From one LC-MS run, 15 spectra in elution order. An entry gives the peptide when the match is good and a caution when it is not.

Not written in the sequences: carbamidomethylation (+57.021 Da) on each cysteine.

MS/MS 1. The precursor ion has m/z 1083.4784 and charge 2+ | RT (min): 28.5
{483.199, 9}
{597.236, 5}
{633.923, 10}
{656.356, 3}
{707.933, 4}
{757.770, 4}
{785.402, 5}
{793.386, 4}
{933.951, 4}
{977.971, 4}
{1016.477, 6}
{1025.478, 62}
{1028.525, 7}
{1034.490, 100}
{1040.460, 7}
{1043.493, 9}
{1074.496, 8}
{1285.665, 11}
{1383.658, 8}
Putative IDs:
- GGSGSHNWGTVKDELTES[+79.9663]PK - 75%
- GGSGSHNWGTVKDELT[+79.9663]ESPK - 10%
These differ only in where the modification sits.
Measured neutral mass: 2164.942 Da
Assignments (top candidate): {"y12": 1383.66, "b6": 483.20, "b7 +N": 597.24, "b11": 1040.46, "y6-98": 656.36, "y7-98": 785.40, "y9-98": 1028.53, "y12-98": 1285.67, "y14-98^2": 793.39, "y17-98^2": 933.95, "precursor-98^2": 1034.49}

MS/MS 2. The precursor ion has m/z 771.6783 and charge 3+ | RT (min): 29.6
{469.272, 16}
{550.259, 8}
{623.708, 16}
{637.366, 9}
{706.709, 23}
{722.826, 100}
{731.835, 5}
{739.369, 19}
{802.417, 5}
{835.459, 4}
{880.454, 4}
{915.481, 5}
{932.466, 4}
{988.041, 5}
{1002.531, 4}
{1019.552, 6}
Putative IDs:
- ESAAPAS[+79.9663]PAPS[+79.9663]PAPSPTPAPPQK - 20%
- ESAAPAS[+79.9663]PAPSPAPS[+79.9663]PTPAPPQK - 5%
- ESAAPASPAPS[+79.9663]PAPS[+79.9663]PTPAPPQK - 5%
- ESAAPAS[+79.9663]PAPSPAPSPT[+79.9663]PAPPQK - 5%
- anything else - 65%
These differ only in where the modification sits.
Measured neutral mass: 2312.013 Da
Assignments (top candidate): {"y4": 469.27, "y6 +PA": 637.37, "y8 +PT": 835.46, "y10 +PS": 1019.55, "y10-17": 1002.53}

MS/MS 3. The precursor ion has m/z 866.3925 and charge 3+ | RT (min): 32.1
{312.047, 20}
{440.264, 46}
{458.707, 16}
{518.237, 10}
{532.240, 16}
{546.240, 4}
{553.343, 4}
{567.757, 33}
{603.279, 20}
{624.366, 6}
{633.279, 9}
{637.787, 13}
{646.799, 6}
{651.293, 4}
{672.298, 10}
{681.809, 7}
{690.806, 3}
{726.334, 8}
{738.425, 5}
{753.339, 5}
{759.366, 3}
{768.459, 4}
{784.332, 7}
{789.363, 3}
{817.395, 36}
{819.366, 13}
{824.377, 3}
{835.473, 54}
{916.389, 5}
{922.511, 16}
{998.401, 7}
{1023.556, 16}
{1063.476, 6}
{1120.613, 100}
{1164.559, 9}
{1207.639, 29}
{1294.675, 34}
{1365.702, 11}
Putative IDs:
- LQDQHMFYSGVIDVIT[+79.9663]KT[+79.9663]WR - 45%
- LQDQHMFYS[+79.9663]GVIDVIT[+79.9663]KTWR - 5%
- anything else - 50%
These differ only in where the modification sits.
Measured neutral mass: 2596.156 Da
Assignments (top candidate): {"b6": 753.34, "b8 +FY": 1063.48, "b8^2": 532.24, "b14^2": 817.40, "y9-17^2": 637.79}

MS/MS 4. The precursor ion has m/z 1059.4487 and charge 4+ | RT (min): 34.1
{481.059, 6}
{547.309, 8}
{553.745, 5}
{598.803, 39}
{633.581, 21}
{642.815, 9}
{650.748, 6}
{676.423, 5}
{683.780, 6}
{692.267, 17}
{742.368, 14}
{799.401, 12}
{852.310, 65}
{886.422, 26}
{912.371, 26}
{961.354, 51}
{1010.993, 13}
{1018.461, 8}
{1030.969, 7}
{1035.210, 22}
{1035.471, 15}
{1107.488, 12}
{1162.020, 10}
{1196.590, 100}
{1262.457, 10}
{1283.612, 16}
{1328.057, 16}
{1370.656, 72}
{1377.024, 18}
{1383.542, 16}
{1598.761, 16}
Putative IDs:
- NTADHDES[+79.9663]PPRT[+79.9663]PTGNAPSSESDIDISSPNVSHDESIAK - 60%
- NT[+79.9663]ADHDESPPRT[+79.9663]PTGNAPSSESDIDISSPNVSHDESIAK - 20%
- NTADHDES[+79.9663]PPRTPT[+79.9663]GNAPSSESDIDISSPNVSHDESIAK - 5%
- anything else - 15%
These differ only in where the modification sits.
Measured neutral mass: 4233.766 Da
Assignments (top candidate): {"y5": 547.31, "y7 +HD": 799.40, "y8 +S": 886.42, "y11 +PNV": 1196.59, "y11^2": 598.80, "y12 +S": 1283.61, "y13 +S": 1370.66, "y14^2 +I": 742.37, "y15 +D": 1598.76, "b11^2": 650.75, "b17^2": 961.35, "b23^2": 1262.46, "b8-98": 852.31, "b12-98": 1383.54, "b12-98^2": 692.27, "b17-98^2": 912.37}

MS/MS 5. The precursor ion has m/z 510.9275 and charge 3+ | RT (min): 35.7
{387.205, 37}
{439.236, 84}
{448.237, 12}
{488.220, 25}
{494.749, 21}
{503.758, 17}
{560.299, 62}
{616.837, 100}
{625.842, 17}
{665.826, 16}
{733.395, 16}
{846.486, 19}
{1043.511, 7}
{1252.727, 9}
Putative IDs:
- SLLLEPPRGT[+79.9663]PDR - 90%
Intensity explained: 77%
Measured neutral mass: 1529.761 Da
Assignments: {"y3 +PDR": 387.21, "y8^2": 488.22, "y11^2 +LLE": 665.83, "y8-98^2": 439.24, "y9-98^2": 503.76, "y10-98^2": 560.30, "y11-98^2": 616.84}

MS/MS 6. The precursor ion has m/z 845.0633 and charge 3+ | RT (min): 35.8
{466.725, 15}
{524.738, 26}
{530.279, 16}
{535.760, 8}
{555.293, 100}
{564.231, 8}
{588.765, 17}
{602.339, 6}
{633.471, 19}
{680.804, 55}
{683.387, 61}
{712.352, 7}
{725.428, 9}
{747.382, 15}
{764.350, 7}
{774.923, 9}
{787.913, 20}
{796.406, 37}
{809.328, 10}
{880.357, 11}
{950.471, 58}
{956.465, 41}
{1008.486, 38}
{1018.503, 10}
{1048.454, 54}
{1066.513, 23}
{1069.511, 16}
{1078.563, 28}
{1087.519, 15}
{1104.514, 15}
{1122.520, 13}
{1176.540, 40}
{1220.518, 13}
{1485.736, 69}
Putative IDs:
- KLCQPQSTGSLLGDPAASS[+79.9663]PPGER - 75%
- KLCQPQSTGSLLGDPAAS[+79.9663]SPPGER - 15%
These differ only in where the modification sits.
Measured neutral mass: 2532.168 Da
Assignments (top candidate): {"y5": 555.29, "y7 +SS[+79.9663]": 809.33, "y8 +A": 880.36, "y10 +PA": 1048.45, "y10^2": 524.74, "y12 +GD": 1220.52, "b4": 530.28, "b10": 1087.52, "b14": 1485.74, "y10-98": 950.47, "y12-98": 1122.52, "b10-18": 1069.51, "b10-17^2": 535.76, "b22-98^2": 1066.51}

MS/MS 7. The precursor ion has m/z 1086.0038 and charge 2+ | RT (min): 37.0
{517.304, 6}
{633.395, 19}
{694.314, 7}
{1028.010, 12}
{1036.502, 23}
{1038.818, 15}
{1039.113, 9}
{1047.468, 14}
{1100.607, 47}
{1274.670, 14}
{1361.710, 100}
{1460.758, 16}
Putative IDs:
- TGSS[+79.9663]PNSVSSSPTNSAITQLR - 60%
- TGS[+79.9663]SPNSVSSSPTNSAITQLR - 15%
- TGSSPNS[+79.9663]VSSSPTNSAITQLR - 5%
- T[+79.9663]GSSPNSVSSSPTNSAITQLR - 5%
These differ only in where the modification sits.
Measured neutral mass: 2169.993 Da
Assignments (top candidate): {"y4": 517.30, "y10": 1100.61, "y12 +SS": 1274.67, "y13 +S": 1361.71, "y14 +V": 1460.76}

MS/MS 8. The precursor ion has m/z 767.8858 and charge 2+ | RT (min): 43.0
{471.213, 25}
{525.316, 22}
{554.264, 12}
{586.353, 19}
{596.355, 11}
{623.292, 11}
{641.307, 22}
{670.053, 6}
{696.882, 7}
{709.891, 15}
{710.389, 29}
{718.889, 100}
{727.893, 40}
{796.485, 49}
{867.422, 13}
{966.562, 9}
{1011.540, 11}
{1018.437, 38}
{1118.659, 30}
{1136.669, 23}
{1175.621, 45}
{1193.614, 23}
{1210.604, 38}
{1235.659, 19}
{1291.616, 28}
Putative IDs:
- HYGITS[+79.9663]PISLAAPK - 75%
- HYGIT[+79.9663]SPISLAAPK - 15%
These differ only in where the modification sits.
Measured neutral mass: 1533.757 Da
Assignments (top candidate): {"y6": 586.35, "y8 +PI": 796.49, "b12": 1291.62, "y10-98": 966.56, "y12-98": 1136.67, "b5-18": 554.26, "b6-98": 641.31, "b9-18": 1018.44, "b12-98": 1193.61, "precursor-98^2": 718.89}

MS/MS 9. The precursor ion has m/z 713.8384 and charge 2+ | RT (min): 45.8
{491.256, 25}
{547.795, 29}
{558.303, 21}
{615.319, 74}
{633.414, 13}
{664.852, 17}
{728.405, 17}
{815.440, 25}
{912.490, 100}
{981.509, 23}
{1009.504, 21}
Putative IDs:
- FSLS[+79.9663]PSLGPQASR - 98%
Intensity explained: 91%
Measured neutral mass: 1425.662 Da
Assignments: {"y5": 558.30, "y6 +G": 615.32, "y7 +L": 728.41, "y8 +S": 815.44, "y9 +P": 912.49, "y10-98": 981.51, "y10-98^2": 491.26, "y11-98^2": 547.80, "precursor-98^2": 664.85}

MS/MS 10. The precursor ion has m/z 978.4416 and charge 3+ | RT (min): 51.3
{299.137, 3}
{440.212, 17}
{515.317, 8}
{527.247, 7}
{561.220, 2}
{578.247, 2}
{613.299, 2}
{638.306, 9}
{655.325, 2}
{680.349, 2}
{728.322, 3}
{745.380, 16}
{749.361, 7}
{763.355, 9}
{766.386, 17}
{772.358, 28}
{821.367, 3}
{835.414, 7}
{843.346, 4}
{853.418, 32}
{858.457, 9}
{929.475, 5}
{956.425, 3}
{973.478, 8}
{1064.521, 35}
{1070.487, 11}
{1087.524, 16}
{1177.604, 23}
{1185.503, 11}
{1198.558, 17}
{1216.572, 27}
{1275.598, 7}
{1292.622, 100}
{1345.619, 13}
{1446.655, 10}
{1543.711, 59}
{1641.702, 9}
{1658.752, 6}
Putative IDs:
- KFTNFQSPNIDPTEENDLDDSLS[+79.9663]VK - 50%
- KFTNFQSPNIDPTEENDLDDS[+79.9663]LSVK - 45%
These differ only in where the modification sits.
Measured neutral mass: 2932.303 Da
Assignments (top candidate): {"y5": 613.30, "y6 +D": 728.32, "y7 +D": 843.35, "y8 +L": 956.43, "y10 +ND": 1185.50, "y14": 1641.70, "b6": 766.39, "b7 +S": 853.42, "b9 +PN": 1064.52, "b10 +I": 1177.60, "b11 +D": 1292.62, "y5-98": 515.32, "y7-98": 745.38, "y8-98": 858.46, "y9-98": 973.48, "y10-98": 1087.52, "y11-98": 1216.57, "y12-98": 1345.62, "y13-98": 1446.66, "y14-98": 1543.71, "y14-98^2": 772.36, "y15-98": 1658.75, "b6-17": 749.36, "b7-18": 835.41, "b11-17": 1275.60, "b11-17^2": 638.31, "internal-SPN": 299.14, "internal-PNID": 440.21}

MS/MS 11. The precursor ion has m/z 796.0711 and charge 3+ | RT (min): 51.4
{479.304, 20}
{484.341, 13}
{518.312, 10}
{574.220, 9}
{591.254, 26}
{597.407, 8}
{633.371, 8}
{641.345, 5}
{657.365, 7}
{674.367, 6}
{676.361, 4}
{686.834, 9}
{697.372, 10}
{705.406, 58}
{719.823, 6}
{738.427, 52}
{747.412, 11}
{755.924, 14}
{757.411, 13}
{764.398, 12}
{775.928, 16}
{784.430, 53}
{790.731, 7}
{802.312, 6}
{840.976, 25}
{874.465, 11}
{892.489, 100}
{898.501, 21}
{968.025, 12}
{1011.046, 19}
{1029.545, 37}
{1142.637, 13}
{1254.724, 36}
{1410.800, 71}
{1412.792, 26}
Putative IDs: no reliable match
Measured neutral mass: 2385.191 Da

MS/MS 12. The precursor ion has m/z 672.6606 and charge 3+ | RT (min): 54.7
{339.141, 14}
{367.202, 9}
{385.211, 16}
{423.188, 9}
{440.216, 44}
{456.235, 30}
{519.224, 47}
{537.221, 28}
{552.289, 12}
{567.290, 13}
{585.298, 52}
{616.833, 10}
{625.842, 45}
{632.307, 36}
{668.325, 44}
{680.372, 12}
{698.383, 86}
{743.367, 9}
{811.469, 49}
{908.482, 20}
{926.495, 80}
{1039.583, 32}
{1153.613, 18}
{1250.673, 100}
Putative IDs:
- ESAS[+79.9663]PTIPNLDLLEAHTK - 75%
- ES[+79.9663]ASPTIPNLDLLEAHTK - 15%
- anything else - 10%
These differ only in where the modification sits.
Measured neutral mass: 2014.960 Da
Assignments (top candidate): {"y5": 585.30, "y6 +L": 698.38, "y7 +L": 811.47, "y8 +D": 926.50, "y9 +L": 1039.58, "y10 +N": 1153.61, "y11 +P": 1250.67, "y11^2": 625.84, "y5-18": 567.29, "y6-18": 680.37, "y8-18": 908.48, "y11-18^2": 616.83, "b7-98": 668.33, "internal-PNLD": 440.22}

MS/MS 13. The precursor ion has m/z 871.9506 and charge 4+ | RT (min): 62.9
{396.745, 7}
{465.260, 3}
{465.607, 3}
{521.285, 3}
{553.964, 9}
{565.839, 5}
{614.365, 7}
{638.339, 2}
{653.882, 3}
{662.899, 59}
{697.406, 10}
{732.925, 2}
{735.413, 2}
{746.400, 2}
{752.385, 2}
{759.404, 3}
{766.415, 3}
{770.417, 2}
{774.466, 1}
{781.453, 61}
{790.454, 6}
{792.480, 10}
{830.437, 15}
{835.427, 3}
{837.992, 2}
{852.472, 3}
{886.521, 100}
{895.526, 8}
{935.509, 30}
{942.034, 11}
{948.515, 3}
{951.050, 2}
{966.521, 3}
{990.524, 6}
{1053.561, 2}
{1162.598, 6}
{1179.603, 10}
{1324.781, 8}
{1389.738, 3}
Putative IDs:
- ILEGPQQSLSGS[+79.9663]PLQPIPAS[+79.9663]PPPQIPPGLRPR - 75%
- ILEGPQQSLS[+79.9663]GSPLQPIPAS[+79.9663]PPPQIPPGLRPR - 10%
- anything else - 15%
These differ only in where the modification sits.
Measured neutral mass: 3483.773 Da
Assignments (top candidate): {"y7": 792.48, "y7^2": 396.75, "y10^2 +PQI": 565.84, "y11^2 +P": 614.37, "y12 +P": 1324.78, "y12^2": 662.90, "y13^2 +S[+79.9663]": 746.40, "y15^2 +PA": 830.44, "y15^3": 553.96, "y17^2 +PI": 935.51, "b6": 638.34, "b7 +Q": 766.42, "b9 +SL": 966.52, "b10 +S": 1053.56, "y13-98^2": 697.41, "y14-98^2": 732.93, "y15-98^2": 781.45, "y16-98^2": 837.99, "y17-98^2": 886.52, "y18-18^2": 990.52, "b8-18": 835.43, "b9-18": 948.52, "b12-98": 1179.60, "b14-98": 1389.74}

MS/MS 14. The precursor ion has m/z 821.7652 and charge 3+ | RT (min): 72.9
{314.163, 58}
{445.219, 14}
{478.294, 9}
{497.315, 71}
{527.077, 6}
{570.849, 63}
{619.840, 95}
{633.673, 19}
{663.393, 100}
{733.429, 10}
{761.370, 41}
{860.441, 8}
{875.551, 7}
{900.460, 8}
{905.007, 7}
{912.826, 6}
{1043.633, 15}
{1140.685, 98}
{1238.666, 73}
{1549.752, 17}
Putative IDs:
- DVVMLDNLPDLPPALVPS[+79.9663]PPKR - 90%
Intensity explained: 83%
Measured neutral mass: 2462.274 Da
Assignments: {"y4": 497.32, "y6 +PS[+79.9663]": 761.37, "y7 +V": 860.44, "y11": 1238.67, "y11^2": 619.84, "b4": 445.22, "b8": 900.46, "y6-98": 663.39, "y8-98": 875.55, "y10-98": 1043.63, "y11-98": 1140.69, "y11-98^2": 570.85, "y14-98^2": 733.43}

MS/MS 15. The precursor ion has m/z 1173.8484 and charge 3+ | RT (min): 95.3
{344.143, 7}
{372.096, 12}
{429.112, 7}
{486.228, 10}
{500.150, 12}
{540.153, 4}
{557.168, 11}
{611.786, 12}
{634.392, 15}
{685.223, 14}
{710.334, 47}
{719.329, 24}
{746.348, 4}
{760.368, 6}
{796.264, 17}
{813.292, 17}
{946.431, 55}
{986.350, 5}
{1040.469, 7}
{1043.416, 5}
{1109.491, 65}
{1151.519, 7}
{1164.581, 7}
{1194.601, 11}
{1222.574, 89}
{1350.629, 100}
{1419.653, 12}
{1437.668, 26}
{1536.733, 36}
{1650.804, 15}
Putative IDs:
- AEERPTFDYLQSVLDDFYTAT[+79.9663]EGQYQQQP - 35%
- AEERPTFDYLQSVLDDFYT[+79.9663]ATEGQYQQQP - 35%
- AEERPTFDYLQSVLDDFY[+79.9663]TATEGQYQQQP - 10%
- AEERPTFDYLQSVLDDFYTATEGQY[+79.9663]QQQP - 5%
These differ only in where the modification sits.
Measured neutral mass: 3518.523 Da
Assignments (top candidate): {"b4": 486.23, "b8": 946.43, "b9 +Y": 1109.49, "b10 +L": 1222.57, "b10^2": 611.79, "b11 +Q": 1350.63, "b12 +S": 1437.67, "b12^2": 719.33, "b13 +V": 1536.73, "b12-18": 1419.65, "b12-18^2": 710.33, "b13-17^2": 760.37, "internal-LDD": 344.14}

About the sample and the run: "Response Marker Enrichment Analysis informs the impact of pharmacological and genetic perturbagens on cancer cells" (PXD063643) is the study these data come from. The sample originates from Homo sapiens. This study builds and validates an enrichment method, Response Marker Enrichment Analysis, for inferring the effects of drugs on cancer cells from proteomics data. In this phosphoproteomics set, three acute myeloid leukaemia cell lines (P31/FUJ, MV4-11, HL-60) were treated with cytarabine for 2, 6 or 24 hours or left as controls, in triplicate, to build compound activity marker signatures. The sample: strain: MV4-11; material: acute myeloid leukaemia cell line cells; health: acute myeloid leukaemia; extract: phosphopeptide enrichment (TiO2). The digestion used trypsin. Spectra from Q Exactive.